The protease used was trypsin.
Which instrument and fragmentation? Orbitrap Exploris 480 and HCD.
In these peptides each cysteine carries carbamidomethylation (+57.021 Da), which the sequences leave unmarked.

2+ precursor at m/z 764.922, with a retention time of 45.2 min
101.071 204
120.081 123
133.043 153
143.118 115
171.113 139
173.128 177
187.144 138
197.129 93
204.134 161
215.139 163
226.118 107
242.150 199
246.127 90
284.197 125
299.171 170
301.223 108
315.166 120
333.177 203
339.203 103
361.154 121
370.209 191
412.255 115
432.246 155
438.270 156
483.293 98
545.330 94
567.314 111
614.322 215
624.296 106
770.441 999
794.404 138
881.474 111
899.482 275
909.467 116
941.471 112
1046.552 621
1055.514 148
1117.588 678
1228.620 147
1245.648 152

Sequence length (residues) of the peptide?
It has 14 residues.

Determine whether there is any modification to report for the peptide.
No reportable modification.

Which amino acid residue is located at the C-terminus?
K, that is, lysine.

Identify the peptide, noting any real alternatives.
LGIQAFEPQLVEGK
Chance of being right: 0.99
Next best: nothing close

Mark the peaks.
204.13 is y(2)+; 333.18 is y(3)+; 432.25 is y(4)+; 545.33 is y(5)+; 770.44 is y(7)+; 899.48 is y(8)+; 1046.55 is y(9)+; 1117.59 is y(10)+; 1245.65 is y(11)+; 171.11 is b(2)+; 284.20 is b(3)+; 412.26 is b(4)+; 483.29 is b(5)+; 315.17 is y(3)-H2O+; 881.47 is y(8)-H2O+; 1228.62 is y(11)-NH3+; 614.32 is y(11)-H2O++; 143.12 is a(2)+; 226.12 is PQ internal; 242.15 is IQ internal; 299.17 is GIQ internal; 339.20 is PQL internal; 370.21 is GIQA internal; 438.27 is PQLV internal; 567.31 is PQLVE internal; 101.07 is Q immonium; 120.08 is F immonium

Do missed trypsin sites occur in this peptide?
No.

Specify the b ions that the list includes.
b2, b3, b4 and b5.

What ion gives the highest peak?
Ion: y(7)+. m/z: 770.441. Corresponds to the last 7 residues (PQLVEGK), charge 1+.